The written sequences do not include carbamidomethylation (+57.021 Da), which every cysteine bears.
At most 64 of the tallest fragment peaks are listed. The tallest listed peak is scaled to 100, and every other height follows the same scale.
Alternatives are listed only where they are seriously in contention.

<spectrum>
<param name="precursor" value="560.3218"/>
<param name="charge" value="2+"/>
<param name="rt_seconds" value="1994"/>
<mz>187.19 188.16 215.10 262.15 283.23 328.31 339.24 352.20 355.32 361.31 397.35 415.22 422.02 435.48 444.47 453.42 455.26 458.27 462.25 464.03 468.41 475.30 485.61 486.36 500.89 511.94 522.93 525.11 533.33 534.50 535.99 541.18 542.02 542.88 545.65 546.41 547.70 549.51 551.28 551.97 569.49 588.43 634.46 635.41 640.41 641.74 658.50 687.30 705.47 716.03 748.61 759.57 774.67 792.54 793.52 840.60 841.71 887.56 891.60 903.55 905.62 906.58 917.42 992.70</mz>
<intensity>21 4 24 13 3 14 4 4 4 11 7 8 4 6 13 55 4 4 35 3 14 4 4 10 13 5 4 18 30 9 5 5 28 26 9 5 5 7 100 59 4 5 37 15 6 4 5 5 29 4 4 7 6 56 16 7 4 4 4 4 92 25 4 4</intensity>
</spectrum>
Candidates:
- TLLSATATVSR: 99%
Mods: none; Formula: C47H86N14O17; Backbone bonds with an ion: 8 of 10; Protein match: Eukaryotic porin protein (ACA1_105930, L8GMR7); Residues: 156-166
Assigned peaks: prec-H2O^2 551.28, y9 905.62, y8 792.54, y9^2 453.42, y6 634.46, y4 462.25, y5 533.33, y7 705.47, y9 iso1 906.58, b2 215.10, a2 187.19, y8 iso1 793.52, y6 iso1 635.41, b3 328.31, b5-H2O 468.41, y9-H2O^2 or y4-H2O 444.47, y2 262.15, y10-H2O^2 500.89, y3 361.31, b5 486.36, y5 iso1 534.50, b4 415.22, b9-H2O 840.60, b4-H2O 397.35, b8 759.57, b7-H2O 640.41, b7 658.50, b6-H2O 569.49, b9-H2O iso1 841.71, y9-H2O 887.56

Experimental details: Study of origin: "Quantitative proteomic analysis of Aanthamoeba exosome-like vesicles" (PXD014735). This sample is of Acanthamoeba castellanii origin. The sample: strain: ATCC 30010; material: extracellular vesicles from culture supernatant; medium: PYG medium (proteose peptone yeast extract glucose); extract: exosome-like vesicle protein, trypsin digest, desalted. Digestion: trypsin. For these measurements the instrument was LTQ Orbitrap and fragmentation was done by CID. Fragment m/z values are accurate only to about 0.5.